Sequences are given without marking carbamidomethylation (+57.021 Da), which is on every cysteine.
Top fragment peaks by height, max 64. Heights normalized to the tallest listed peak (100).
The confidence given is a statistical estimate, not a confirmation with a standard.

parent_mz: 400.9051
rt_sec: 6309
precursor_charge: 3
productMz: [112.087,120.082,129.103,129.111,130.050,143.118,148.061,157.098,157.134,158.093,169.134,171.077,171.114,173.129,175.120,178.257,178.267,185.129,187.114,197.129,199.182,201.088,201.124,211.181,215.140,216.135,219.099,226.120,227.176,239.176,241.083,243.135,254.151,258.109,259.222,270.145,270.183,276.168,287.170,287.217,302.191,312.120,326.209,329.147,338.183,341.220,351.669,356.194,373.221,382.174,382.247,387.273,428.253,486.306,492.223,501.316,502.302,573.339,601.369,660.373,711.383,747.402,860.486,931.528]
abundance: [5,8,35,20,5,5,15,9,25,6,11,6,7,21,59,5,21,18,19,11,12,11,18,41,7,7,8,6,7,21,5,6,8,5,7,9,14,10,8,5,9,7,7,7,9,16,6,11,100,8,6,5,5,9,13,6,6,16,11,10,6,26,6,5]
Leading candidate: GVIAISSSLPTR
Match confidence: 99%
Mods: none
Formula: C52H93N15O17
Backbone bonds with an ion: 10 of 11
Protein match: Fructose-bisphosphate aldolase (fbaB, Q2K4I0)
Residues: 139-150
Species: Rhizobium etli
Precursor neutral mass: 1199.693 Da
Labelled peaks:
R-NH3 immonium: 112.09
a2: 129.10
b2: 157.10
internal IA-CO: 157.13
y1-NH3: 158.09
internal IS-CO: 173.13
y1: 175.12
internal IA: 185.13
y3++: 187.11
internal IS: 201.12
b3: 270.18
y2: 276.17
y5++: 287.17
b4: 341.22
y3-NH3: 356.19
y3: 373.22
y4: 486.31
y5: 573.34
y6: 660.37
y7: 747.40
y8: 860.49
y9: 931.53

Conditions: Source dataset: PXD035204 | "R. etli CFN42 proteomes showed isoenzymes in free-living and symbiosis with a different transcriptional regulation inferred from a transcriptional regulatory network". The material is from Rhizobium etli CFN 42. Proteins were cut into peptides with trypsin. Acquired on LTQ with HCD.